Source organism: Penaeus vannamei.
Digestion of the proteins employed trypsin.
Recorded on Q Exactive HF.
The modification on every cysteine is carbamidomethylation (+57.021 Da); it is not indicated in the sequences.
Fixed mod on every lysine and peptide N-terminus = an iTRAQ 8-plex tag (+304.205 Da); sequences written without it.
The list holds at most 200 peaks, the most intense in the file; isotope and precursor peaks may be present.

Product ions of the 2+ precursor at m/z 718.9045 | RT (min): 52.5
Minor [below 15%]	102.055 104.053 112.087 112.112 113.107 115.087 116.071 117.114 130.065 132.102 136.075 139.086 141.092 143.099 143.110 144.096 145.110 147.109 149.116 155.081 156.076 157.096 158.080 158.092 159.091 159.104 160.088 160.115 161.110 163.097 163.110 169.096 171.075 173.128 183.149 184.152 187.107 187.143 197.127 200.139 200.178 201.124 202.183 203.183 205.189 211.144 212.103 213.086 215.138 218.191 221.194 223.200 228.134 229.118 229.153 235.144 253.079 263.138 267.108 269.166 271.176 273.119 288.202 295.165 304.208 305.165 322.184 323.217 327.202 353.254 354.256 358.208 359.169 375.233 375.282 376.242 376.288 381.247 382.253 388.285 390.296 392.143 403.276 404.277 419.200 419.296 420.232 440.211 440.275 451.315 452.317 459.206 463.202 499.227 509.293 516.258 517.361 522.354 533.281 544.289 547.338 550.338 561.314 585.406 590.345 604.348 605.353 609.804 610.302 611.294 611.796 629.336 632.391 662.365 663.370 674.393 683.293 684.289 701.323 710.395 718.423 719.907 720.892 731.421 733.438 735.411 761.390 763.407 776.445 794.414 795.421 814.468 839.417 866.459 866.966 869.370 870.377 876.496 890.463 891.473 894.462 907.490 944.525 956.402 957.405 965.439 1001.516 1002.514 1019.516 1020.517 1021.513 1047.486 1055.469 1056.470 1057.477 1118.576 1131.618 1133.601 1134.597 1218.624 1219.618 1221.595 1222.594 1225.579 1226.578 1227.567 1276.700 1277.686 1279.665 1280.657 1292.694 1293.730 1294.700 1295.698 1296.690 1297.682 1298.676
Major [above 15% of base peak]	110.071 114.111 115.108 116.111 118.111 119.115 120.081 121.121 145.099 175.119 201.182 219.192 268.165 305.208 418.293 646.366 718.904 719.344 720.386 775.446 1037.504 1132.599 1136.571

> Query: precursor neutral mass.
The neutral mass is 1435.794 Da, from (m/z − 1.00728) × 2.

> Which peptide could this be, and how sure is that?
IEDTLWSIR (99%)

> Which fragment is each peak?
175.119 y1 +R
288.202 y2 +I
375.233 y3 +S
561.314 y4 +W
674.393 y5 +L
775.446 y6 +T
890.463 y7 +D
1019.516 y8 +E
418.293 b1 +I
547.338 b2 +E
662.365 b3 +D
763.407 b4 +T
876.496 b5 +L
158.092 y1-NH3
271.176 y2-NH3
358.208 y3-NH3
544.289 y4-NH3
1001.516 y8-H2O
390.296 a1
710.395 parent-NH3^2
718.904 parent^2
102.055 immonium E
112.087 immonium R-NH3
159.091 immonium W
113.107 tag reporter
114.111 tag reporter
115.108 tag reporter
116.111 tag reporter
117.114 tag reporter
118.111 tag reporter
119.115 tag reporter
121.121 tag reporter
419.296 b1 isotope
663.370 b3 isotope
776.445 y6 isotope
891.473 y7 isotope
1002.514 y8-H2O isotope
1020.517 y8 isotope
1021.513 y8 2nd isotope

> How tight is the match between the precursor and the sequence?
With a calculated m/z of 718.9062, the error comes to -2.3 ppm.

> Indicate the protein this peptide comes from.
Hemolymph clottable protein (C7M84_016267, A0A423SNP0), residues 187 to 195 (not unique: other genes encoding it, 2).